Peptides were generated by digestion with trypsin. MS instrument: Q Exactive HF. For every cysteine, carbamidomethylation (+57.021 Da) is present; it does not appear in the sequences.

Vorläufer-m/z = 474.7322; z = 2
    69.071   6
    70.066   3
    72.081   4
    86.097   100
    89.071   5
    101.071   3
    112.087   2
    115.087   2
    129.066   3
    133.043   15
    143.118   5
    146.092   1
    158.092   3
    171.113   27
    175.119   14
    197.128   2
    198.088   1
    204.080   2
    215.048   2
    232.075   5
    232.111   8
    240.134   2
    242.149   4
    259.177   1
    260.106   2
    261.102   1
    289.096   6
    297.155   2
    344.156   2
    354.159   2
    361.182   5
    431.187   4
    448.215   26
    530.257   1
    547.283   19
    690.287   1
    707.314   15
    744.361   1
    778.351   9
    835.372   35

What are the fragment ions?
72.081: Imm-V | 86.097: Imm-L/I | 101.071: GA-CO internal | 112.087: Imm-R-NH3 | 129.066: GA internal | 133.043: Imm-C(cam) | 143.118: a2 | 158.092: y1-NH3 | 171.113: b2 | 175.119: y1 | 204.080: AC-CO internal | 232.075: AC internal | 232.111: CV-CO internal | 242.149: b3 | 260.106: CV internal | 289.096: GAC internal | 344.156: y3-NH3 | 354.159: y6++ | 361.182: y3 | 431.187: y4-NH3 | 448.215: y4 | 530.257: y5-NH3 | 547.283: y5 | 690.287: y6-NH3 | 707.314: y6 | 778.351: y7 | 835.372: y8

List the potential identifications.
IGACVSGER (0.99)

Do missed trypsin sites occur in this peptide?
Missed sites: 0.

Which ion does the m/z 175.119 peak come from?
The ion y1 gives the peak at m/z 175.119; it corresponds to the last residue (R), charge 1+.

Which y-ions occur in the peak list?
y1, y3, y4, y5, y6, y7 and y8.